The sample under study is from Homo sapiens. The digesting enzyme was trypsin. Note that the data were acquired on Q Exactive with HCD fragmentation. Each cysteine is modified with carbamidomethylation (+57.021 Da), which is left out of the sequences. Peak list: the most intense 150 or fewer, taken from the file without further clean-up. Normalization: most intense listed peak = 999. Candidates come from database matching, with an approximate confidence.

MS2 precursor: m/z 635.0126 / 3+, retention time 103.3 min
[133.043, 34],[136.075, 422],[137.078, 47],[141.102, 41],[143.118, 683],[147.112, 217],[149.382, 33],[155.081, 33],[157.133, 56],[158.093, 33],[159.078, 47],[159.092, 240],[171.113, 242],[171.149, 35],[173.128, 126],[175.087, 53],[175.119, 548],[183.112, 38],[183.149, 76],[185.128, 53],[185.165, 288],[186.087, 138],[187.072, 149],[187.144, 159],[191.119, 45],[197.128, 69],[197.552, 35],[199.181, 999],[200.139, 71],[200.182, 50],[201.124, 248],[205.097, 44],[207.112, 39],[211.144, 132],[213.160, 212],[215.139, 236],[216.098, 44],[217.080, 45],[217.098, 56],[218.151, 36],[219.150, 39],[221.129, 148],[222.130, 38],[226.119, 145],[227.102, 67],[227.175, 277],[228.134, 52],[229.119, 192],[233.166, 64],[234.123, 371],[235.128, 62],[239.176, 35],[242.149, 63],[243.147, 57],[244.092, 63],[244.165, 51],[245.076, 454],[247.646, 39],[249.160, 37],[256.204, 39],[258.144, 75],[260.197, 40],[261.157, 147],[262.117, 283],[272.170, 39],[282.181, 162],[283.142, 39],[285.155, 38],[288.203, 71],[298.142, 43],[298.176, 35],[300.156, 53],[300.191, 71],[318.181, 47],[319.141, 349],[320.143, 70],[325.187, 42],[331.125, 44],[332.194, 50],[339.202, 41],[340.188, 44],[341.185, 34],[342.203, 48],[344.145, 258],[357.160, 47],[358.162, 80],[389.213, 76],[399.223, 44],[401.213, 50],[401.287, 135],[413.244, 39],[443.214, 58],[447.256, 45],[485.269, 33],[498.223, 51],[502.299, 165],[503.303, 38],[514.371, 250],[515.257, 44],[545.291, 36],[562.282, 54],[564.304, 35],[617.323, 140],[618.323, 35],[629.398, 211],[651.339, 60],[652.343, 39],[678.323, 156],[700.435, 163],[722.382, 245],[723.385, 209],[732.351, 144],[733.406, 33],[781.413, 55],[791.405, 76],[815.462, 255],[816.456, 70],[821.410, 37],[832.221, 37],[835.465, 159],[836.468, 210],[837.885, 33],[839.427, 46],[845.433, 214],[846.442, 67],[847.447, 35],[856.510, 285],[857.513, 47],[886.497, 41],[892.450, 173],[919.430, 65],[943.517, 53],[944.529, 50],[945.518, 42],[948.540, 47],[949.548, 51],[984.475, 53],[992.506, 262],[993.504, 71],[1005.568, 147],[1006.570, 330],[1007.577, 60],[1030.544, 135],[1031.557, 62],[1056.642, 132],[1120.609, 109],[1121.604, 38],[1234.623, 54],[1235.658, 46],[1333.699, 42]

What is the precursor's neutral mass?
Taking the proton mass 1.00728 off the m/z and then multiplying by 3 gives 1902.016 Da.

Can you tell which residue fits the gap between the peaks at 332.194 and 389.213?
The gap equals 57.019 and corresponds to glycine (G), which has a residue mass of 57.021.

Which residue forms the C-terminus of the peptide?
It is lysine (K).

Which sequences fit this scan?
IIDEVVNKFLDDLGNAK (prob. 0.99)

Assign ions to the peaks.
m/z 147.112: y1
m/z 199.181: a2
m/z 200.139: y2-H2O
m/z 200.182: a2+i
m/z 201.124: y2-NH3
m/z 218.151: y2
m/z 227.175: b2
m/z 285.155: internal LGN
m/z 300.156: y6-H2O(2+)
m/z 332.194: y3
m/z 342.203: b3
m/z 344.145: internal DEV
m/z 358.162: y7-NH3(2+)
m/z 389.213: y4
m/z 443.214: internal DEVV
m/z 447.256: b8-H2O(2+)
m/z 485.269: y5-NH3
m/z 502.299: y5
m/z 503.303: y5+i
m/z 617.323: y6
m/z 618.323: y6+i
m/z 732.351: y7
m/z 781.413: y14(2+)
m/z 845.433: y8
m/z 846.442: y8+i
m/z 847.447: y8+2i
m/z 992.506: y9
m/z 993.504: y9+i
m/z 1120.609: y10
m/z 1121.604: y10+i
m/z 1333.699: y12

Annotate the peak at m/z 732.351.
m/z 732.351 is due to y7, that is, the last 7 residues (DDLGNAK), charge 1+.

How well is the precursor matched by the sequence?
Calculated m/z: 635.0106; error: +3.2 ppm.